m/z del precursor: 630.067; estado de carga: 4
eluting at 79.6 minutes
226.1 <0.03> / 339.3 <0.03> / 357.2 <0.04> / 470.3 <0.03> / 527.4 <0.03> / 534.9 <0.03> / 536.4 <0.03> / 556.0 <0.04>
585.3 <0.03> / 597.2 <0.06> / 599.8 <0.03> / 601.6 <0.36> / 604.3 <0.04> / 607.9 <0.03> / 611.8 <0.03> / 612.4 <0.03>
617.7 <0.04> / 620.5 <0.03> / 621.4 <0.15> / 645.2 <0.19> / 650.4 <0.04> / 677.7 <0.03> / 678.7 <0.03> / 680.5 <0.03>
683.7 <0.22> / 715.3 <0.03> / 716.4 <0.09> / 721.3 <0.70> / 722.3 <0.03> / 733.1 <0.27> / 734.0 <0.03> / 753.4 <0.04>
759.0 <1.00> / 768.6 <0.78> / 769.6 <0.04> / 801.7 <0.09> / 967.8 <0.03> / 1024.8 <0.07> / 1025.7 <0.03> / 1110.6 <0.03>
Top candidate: DKLIDAMEHPEKPEYANFTIR
ID confidence: near certain, 99%
Theoretical neutral mass: 2516.2370 Da
Matched intensity: 62%
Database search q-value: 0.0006
Precursor neutral mass: 2516.239 Da
Fragment assignments: [(536.4, "y4"), (650.4, "y5"), (721.3, "y6"), (1110.6, "y9"), (556.0, "y9²⁺"), (733.1, "y12²⁺"), (621.4, "y15³⁺"), (645.2, "y16³⁺"), (1024.8, "y17²⁺"), (683.7, "y17³⁺"), (759.0, "y19³⁺"), (357.2, "b3"), (470.3, "b4"), (585.3, "b5"), (527.4, "b9²⁺"), (226.1, "b2-H2O"), (339.3, "b3-H2O"), (801.7, "y13²⁺ or y20³⁺"), (722.3, "y6 13C")]

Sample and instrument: The sample: medium: YCFA medium. Proteins were proteolysed with trypsin. For these spectra the fragmentation method was CID. Fragment m/z values are accurate only to about 0.5.